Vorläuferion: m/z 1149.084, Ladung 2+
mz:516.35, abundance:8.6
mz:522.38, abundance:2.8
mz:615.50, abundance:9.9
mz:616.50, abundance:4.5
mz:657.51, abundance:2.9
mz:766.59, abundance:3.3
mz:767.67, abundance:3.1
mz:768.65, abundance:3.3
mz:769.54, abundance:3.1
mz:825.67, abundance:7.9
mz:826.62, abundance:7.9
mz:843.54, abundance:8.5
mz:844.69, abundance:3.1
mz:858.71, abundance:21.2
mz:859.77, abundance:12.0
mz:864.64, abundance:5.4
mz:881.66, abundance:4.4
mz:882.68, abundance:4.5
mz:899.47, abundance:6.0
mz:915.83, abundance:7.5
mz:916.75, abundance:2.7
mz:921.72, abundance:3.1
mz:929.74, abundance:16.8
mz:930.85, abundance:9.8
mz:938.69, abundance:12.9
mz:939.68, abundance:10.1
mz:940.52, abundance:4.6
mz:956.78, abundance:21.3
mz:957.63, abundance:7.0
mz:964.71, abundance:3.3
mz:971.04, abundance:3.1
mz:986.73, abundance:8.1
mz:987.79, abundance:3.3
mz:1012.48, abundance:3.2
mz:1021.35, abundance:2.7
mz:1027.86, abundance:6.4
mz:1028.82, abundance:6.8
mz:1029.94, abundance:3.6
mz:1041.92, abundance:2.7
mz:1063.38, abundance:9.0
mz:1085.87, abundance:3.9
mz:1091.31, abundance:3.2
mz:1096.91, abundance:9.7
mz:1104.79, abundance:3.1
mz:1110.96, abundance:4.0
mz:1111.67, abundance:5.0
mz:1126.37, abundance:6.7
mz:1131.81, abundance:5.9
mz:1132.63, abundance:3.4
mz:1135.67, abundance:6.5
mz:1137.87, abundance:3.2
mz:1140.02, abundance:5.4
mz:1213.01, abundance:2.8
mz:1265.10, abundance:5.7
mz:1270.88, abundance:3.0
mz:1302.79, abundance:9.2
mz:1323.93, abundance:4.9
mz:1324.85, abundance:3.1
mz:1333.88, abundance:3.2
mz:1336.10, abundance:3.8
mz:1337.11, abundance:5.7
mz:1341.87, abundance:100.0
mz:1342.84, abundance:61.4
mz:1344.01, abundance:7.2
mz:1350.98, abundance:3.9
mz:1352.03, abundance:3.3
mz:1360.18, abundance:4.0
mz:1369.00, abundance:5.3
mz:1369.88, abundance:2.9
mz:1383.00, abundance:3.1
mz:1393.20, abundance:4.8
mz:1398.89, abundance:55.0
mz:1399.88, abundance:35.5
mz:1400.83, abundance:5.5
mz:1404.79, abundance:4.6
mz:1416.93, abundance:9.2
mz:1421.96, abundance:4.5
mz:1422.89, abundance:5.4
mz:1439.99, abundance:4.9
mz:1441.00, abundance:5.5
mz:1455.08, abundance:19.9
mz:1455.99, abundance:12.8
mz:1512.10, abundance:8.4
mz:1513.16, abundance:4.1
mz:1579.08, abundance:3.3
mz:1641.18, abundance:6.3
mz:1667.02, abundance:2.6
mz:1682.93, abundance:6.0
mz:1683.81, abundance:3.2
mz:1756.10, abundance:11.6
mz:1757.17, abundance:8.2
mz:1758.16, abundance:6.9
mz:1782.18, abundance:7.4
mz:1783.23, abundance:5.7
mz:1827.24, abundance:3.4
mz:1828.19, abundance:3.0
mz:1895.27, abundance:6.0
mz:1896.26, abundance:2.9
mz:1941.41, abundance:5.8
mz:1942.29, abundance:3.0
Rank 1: TAAINADE[Carbamidomethyl]LPTDVAGGEVLLDR
Match confidence: 65%
Alternative assignments: TAAINAD[Carbamidomethyl]ELPTDVAGGEVLLDR [10%]; something unlisted [25%]
Precursor neutral mass: 2296.153 Da
Peaks accounted for under the best match:
y4 516.35
y5 615.50
y8 858.71
y9 929.74
y10 1028.82
y13 1341.87
y14 1455.08
y15 1641.18
y16 1756.10
y17 1827.24
y20++ 1063.38
b7 657.51
b8 843.54
b9 956.78
b13 1369.00
b14 1439.99
b17 1682.93
b18 1782.18
b19 1895.27
y13-H2O 1323.93
b8-H2O 825.67
b8-NH3 826.62
b9-H2O 938.69
b14-H2O 1421.96
b14-NH3 1422.89
y5 iso1 616.50
b8 iso1 844.69
y8 iso1 859.77
y9 iso1 930.85
b9 iso1 957.63
y10 iso1 1029.94
y13 iso1 1342.84
b13 iso1 1369.88
b14 iso1 1441.00
y14 iso1 1455.99
b17 iso1 1683.81
y16 iso1 1757.17
b18 iso1 1783.23
y17 iso1 1828.19
b19 iso1 1896.26

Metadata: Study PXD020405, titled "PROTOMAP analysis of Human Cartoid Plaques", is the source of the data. Sample origin: Homo sapiens. Sample details: material: carotid atherosclerotic plaque tissue; clinical group: carotid atherosclerosis; method: SDS-PAGE in-gel tryptic digest, label-free LC-MS/MS; fraction: gel band 1. Enzymatic digestion was performed using trypsin. The fragments were produced by CID. Low-resolution MS/MS; allow 0.5 m/z on fragment masses.